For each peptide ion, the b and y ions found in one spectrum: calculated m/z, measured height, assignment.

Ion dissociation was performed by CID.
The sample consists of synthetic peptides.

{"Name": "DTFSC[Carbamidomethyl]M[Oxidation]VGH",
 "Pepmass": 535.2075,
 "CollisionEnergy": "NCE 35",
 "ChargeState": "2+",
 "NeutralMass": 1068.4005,
 "peak_mz": [213.098, 217.082, 312.167, 353.636, 364.150, 427.170, 451.182, 459.202, 477.694, 611.213, 619.233, 706.265, 758.248, 853.333, 857.317, 914.338],
 "RelativeIntensity": [8, 16, 10, 4, 7, 100, 15, 19, 21, 5, 42, 73, 5, 42, 11, 1],
 "label": ["y2", "b2", "y3", "y6++", "b3", "y7++", "b4", "y4", "y8++", "b5", "y5", "y6", "b6", "y7", "b7", "b8"]}

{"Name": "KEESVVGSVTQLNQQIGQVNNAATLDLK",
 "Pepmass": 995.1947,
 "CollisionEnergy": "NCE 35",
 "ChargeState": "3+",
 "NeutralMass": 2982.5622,
 "peak_mz": [375.224, 387.187, 474.219, 488.308, 572.796, 573.288, 589.356, 593.825, 622.336, 660.393, 672.356, 678.878, 686.359, 729.378, 731.430, 742.907, 750.389, 806.936, 814.418, 816.410, 845.473, 863.958, 870.960, 899.471, 915.478, 920.500, 959.516, 963.500, 984.529, 1013.034, 1016.526, 1035.053, 1058.584, 1070.056, 1084.587, 1127.077, 1128.103, 1144.584, 1156.614, 1162.596, 1186.643, 1198.114, 1206.148, 1243.664, 1248.638, 1255.682, 1257.668, 1299.198, 1305.180, 1356.748, 1362.694, 1363.720, 1371.711, 1419.236, 1484.807, 1499.770, 1612.865, 1627.829, 1726.908, 1740.913, 1797.934],
 "RelativeIntensity": [11, 2, 1, 6, 2, 10, 17, 1, 2, 17, 20, 4, 2, 4, 11, 6, 8, 8, 15, 9, 15, 12, 14, 7, 24, 14, 66, 15, 10, 5, 9, 18, 35, 6, 6, 6, 10, 17, 27, 13, 14, 10, 16, 100, 7, 4, 16, 2, 15, 25, 20, 12, 9, 8, 6, 6, 2, 5, 2, 4, 1],
 "label": ["y3", "b3", "b4", "y4", "b11++", "b5", "y5", "y11++", "y12++", "y6", "b6", "y13++", "b13++", "b7", "y7", "y14++", "b14++", "y15++", "b15++", "b8", "y8", "y16++", "b16++", "b17++", "b9", "y17++", "y9", "b18++", "y18++", "b19++", "b10", "y19++", "y10", "b20++", "y20++", "b21++", "y21++", "b11", "y22++", "b22++", "y11", "b23++", "y23++", "y12", "b24++", "y24++", "b12", "y25++", "b25++", "y13", "b26++", "y26++", "b13", "b27++", "y14", "b14", "y15", "b15", "y16", "b16", "b17"]}

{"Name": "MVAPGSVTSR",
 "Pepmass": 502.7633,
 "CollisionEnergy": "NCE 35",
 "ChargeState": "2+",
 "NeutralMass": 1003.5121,
 "peak_mz": [175.119, 231.116, 302.153, 352.190, 363.199, 387.709, 399.206, 437.243, 456.228, 462.267, 549.299, 606.321, 642.328, 703.373, 774.410, 873.479],
 "RelativeIntensity": [3, 40, 49, 31, 3, 77, 1, 2, 2, 2, 2, 4, 1, 100, 60, 3],
 "label": ["y1", "b2", "b3", "y7++", "y3", "y8++", "b4", "y9++", "b5", "y4", "y5", "y6", "b7", "y7", "y8", "y9"]}

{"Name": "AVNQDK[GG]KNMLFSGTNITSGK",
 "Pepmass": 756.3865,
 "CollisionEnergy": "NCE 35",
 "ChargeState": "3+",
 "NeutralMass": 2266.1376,
 "peak_mz": [253.153, 285.156, 291.166, 392.214, 413.214, 449.741, 505.298, 506.259, 528.241, 562.801, 572.282, 619.341, 628.321, 628.824, 685.343, 702.359, 720.389, 745.875, 770.379, 774.385, 777.410, 824.909, 864.442, 870.459, 881.931, 898.474, 927.973, 938.473, 988.997, 992.002, 1011.511, 1012.517, 1032.513, 1049.023, 1061.023, 1098.557, 1124.595, 1143.557, 1255.635, 1256.642, 1369.678],
 "RelativeIntensity": [2, 3, 4, 9, 4, 2, 4, 6, 9, 2, 24, 15, 2, 60, 6, 38, 15, 15, 5, 5, 45, 5, 79, 7, 4, 5, 12, 15, 12, 7, 100, 40, 6, 8, 4, 2, 20, 3, 3, 4, 1],
 "label": ["y5++", "b3", "y3", "y4", "b4", "b7++", "y5", "y10++", "b5", "y11++", "b9++", "y6", "y12++", "b10++", "y13++", "b11++", "y7", "b12++", "b6", "b13++", "y8", "b14++", "y9", "y15++", "b15++", "b7", "y16++", "b16++", "b17++", "y17++", "y10", "b8", "b18++", "y18++", "b19++", "y19++", "y11", "b9", "y12", "b10", "y13"]}

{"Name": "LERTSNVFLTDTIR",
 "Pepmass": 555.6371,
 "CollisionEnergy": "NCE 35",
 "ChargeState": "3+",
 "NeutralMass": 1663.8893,
 "peak_mz": [175.119, 288.203, 303.166, 351.182, 359.708, 389.251, 399.235, 400.717, 433.243, 474.251, 482.777, 500.283, 504.278, 530.793, 581.317, 587.315, 605.325, 638.830, 689.354, 701.358, 711.889, 718.409, 745.896, 800.426, 865.478, 947.495, 1060.579],
 "RelativeIntensity": [3, 4, 4, 7, 18, 9, 2, 39, 30, 45, 3, 1, 33, 57, 31, 7, 100, 14, 7, 13, 4, 67, 5, 39, 33, 17, 3],
 "label": ["y1", "y2", "y5++", "b6++", "y6++", "y3", "b3", "b7++", "y7++", "b8++", "y8++", "b4", "y4", "b9++", "b10++", "b5", "y5", "b11++", "b12++", "b6", "y12++", "y6", "b13++", "b7", "y7", "b8", "b9"]}

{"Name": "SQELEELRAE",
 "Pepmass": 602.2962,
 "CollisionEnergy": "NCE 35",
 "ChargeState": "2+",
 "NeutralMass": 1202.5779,
 "peak_mz": [216.098, 219.098, 345.140, 373.688, 375.199, 430.230, 458.225, 488.283, 493.251, 494.751, 528.770, 558.780, 587.267, 617.325, 716.310, 746.368, 829.394, 859.452, 985.495, 988.495, 1056.532],
 "RelativeIntensity": [30, 22, 44, 3, 94, 11, 32, 65, 37, 10, 36, 24, 59, 77, 30, 91, 43, 70, 77, 100, 20],
 "label": ["b2", "y2", "b3", "y6++", "y3", "y7++", "b4", "y4", "b8++", "y8++", "b9++", "y9++", "b5", "y5", "b6", "y6", "b7", "y7", "b8", "y8", "b9"]}

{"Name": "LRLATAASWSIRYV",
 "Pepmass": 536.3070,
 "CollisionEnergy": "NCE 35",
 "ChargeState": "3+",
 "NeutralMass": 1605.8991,
 "peak_mz": [219.129, 227.660, 275.671, 281.150, 313.703, 319.187, 349.221, 392.737, 412.227, 437.251, 454.314, 455.743, 485.777, 491.261, 526.780, 529.293, 550.335, 555.361, 577.304, 585.835, 612.822, 626.398, 637.367, 663.886, 669.364, 697.436, 745.417, 747.415, 784.468, 823.446, 910.478, 970.547],
 "RelativeIntensity": [2, 2, 2, 48, 1, 3, 6, 15, 18, 29, 7, 17, 33, 22, 41, 5, 32, 3, 17, 7, 3, 8, 49, 100, 2, 20, 74, 4, 10, 11, 3, 1],
 "label": ["y3++", "b4++", "y4++", "y2", "b6++", "y5++", "b7++", "b8++", "y6++", "y3", "b4", "y7++", "b9++", "y8++", "y9++", "b10++", "y4", "b5", "y10++", "b11++", "y11++", "b6", "y5", "b12++", "y12++", "b7", "b13++", "y13++", "b8", "y6", "y7", "b9"]}

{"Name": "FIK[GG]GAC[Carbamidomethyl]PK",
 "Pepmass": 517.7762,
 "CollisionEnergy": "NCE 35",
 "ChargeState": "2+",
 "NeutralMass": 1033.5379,
 "peak_mz": [244.166, 261.160, 280.663, 387.700, 396.197, 404.196, 444.242, 475.233, 503.298, 532.255, 560.319, 631.356, 774.393, 791.387, 887.477, 888.440],
 "RelativeIntensity": [18, 19, 1, 96, 2, 14, 19, 16, 94, 100, 5, 9, 100, 14, 2, 2],
 "label": ["y2", "b2", "b4++", "y6++", "b6++", "y3", "y7++", "y4", "b3", "y5", "b4", "b5", "y6", "b6", "y7", "b7"]}

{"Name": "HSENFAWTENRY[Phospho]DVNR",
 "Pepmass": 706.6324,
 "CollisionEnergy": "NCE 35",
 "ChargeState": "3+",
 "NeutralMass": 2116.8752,
 "peak_mz": [225.098, 289.162, 388.230, 468.184, 487.212, 503.257, 508.719, 573.240, 615.252, 623.764, 686.289, 716.804, 746.287, 752.322, 808.320, 825.857, 865.833, 872.369, 882.878, 915.368, 947.399, 972.389, 973.416, 990.915, 1016.431, 1102.459],
 "RelativeIntensity": [4, 2, 16, 3, 1, 1, 16, 3, 4, 7, 10, 5, 2, 10, 1, 11, 26, 2, 9, 7, 38, 7, 4, 100, 2, 3],
 "label": ["b2", "y2", "y3", "b4", "b8++", "y4", "y7++", "y8++", "b5", "y9++", "b6", "y10++", "y5", "y11++", "b12++", "y12++", "b13++", "b7", "y13++", "b14++", "y14++", "b15++", "b8", "y15++", "y7", "b9"]}

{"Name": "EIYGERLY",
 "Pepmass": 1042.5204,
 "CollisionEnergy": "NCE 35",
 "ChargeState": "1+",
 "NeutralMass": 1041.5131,
 "peak_mz": [406.197, 451.266, 463.219, 580.309, 592.261, 637.330, 748.362, 800.394, 861.446, 913.478],
 "RelativeIntensity": [1, 29, 2, 2, 4, 7, 93, 12, 44, 100],
 "label": ["b3", "y3", "b4", "y4", "b5", "y5", "b6", "y6", "b7", "y7"]}